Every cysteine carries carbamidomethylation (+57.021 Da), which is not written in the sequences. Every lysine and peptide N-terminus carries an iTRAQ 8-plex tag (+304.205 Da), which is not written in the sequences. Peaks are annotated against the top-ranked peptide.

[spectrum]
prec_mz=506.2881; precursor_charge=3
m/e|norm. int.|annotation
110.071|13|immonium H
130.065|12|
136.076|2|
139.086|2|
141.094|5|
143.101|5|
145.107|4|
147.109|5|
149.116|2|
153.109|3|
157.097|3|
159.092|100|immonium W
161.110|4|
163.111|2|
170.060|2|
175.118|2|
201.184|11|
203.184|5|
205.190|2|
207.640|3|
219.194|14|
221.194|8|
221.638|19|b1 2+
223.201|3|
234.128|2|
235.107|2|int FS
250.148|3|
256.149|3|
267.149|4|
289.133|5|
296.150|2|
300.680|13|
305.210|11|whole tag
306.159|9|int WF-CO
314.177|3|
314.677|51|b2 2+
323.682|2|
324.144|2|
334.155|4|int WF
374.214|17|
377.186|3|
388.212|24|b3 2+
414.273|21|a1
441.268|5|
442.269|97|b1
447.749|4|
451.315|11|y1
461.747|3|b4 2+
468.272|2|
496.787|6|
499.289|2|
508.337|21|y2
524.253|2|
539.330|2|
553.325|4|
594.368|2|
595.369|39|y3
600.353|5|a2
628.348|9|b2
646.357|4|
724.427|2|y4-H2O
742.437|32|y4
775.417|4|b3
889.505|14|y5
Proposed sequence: HWFFSGK
ID confidence: 99%
Elemental formula: C60[13C]14H105N17[15N]2O15 | Mass error: -1.5 ppm | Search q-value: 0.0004 | Protein: phosphoribosylformylglycinamidine synthase (PHATRDRAFT_17772, B7FQE5) | Location: 236-242 | Species: Phaeodactylum tricornutum | Observed mass: 1515.842 Da | Order not shown by the fragments: none

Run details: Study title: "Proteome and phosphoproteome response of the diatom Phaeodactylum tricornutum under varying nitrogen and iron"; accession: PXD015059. The sample was obtained from Phaeodactylum tricornutum. Recorded for this sample: material: cells. The digesting enzyme was trypsin. The peptides were measured on LTQ Orbitrap Velos.